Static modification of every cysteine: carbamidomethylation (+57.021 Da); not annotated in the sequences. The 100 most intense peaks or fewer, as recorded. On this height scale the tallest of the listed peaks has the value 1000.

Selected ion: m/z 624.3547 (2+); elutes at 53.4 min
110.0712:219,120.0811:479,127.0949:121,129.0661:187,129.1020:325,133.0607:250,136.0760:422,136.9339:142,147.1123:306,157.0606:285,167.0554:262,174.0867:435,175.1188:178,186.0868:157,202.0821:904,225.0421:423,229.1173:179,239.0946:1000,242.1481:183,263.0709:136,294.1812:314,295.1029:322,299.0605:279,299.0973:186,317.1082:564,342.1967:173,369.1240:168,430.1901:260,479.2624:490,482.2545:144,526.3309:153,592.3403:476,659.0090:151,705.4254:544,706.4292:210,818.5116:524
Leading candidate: NSDILLLGQFK [99%]
Mods: none
Formula: C57H94N14O17
Precursor error: +2.2 ppm
Intensity explained: 55%
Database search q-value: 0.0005
Peak identities: 120.0811 is imm(F), 129.1020 is y1-H2O, 147.1123 is y1, 174.0867 is a2, 186.0868 is int. GQ, 202.0821 is b2, 229.1173 is int. DI, 294.1812 is y2, 299.0973 is b3-H2O, 317.1082 is b3, 430.1901 is b4, 479.2624 is y4, 592.3403 is y5, 705.4254 is y6, 706.4292 is y6 isotope, 818.5116 is y7

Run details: Protein cleavage by trypsin. Acquisition: HCD on Q Exactive.